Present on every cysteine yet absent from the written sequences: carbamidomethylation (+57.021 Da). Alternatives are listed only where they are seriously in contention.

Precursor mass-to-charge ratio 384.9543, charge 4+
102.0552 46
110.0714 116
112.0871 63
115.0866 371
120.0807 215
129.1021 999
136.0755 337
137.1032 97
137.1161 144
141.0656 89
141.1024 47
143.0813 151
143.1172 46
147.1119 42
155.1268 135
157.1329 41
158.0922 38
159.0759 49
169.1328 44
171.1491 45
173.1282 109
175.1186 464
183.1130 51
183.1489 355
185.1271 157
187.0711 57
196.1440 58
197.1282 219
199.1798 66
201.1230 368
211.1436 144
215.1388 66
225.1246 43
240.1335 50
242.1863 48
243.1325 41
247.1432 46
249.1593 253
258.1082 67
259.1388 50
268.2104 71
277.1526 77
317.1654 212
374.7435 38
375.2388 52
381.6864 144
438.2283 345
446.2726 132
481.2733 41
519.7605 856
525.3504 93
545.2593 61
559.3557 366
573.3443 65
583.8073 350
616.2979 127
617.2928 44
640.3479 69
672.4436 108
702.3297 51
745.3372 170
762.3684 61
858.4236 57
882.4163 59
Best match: AADLKYIEACARR
Conf.: 99%
Modifications: only the fixed ones
Molecular formula: C65H109N21O20S
Intensity explained: 49%
Matched peaks:
102.0552	immonium E
112.0871	immonium R-NH3
115.0866	a2
136.0755	immonium Y
143.0813	b2
158.0922	y1-NH3
159.0759	int AD-CO
175.1186	y1
187.0711	int AD
215.1388	int IE-CO
225.1246	int IE-H2O
242.1863	int LK
243.1325	int IE
249.1593	int YI-CO
258.1082	b3
277.1526	int YI
317.1654	y5²⁺
381.6864	y6²⁺
438.2283	y7²⁺
481.2733	b5-H2O
519.7605	y8²⁺
545.2593	y4-NH3
583.8073	y9²⁺
616.2979	y5-NH3
640.3479	y10²⁺
745.3372	y6-NH3
762.3684	y6
858.4236	y7-NH3

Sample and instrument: Species: Homo sapiens. The sample: material: breast tumour tissue (FFPE) spiked with super-SILAC mix. The proteins had been digested by trypsin. Note that fragmentation was by HCD.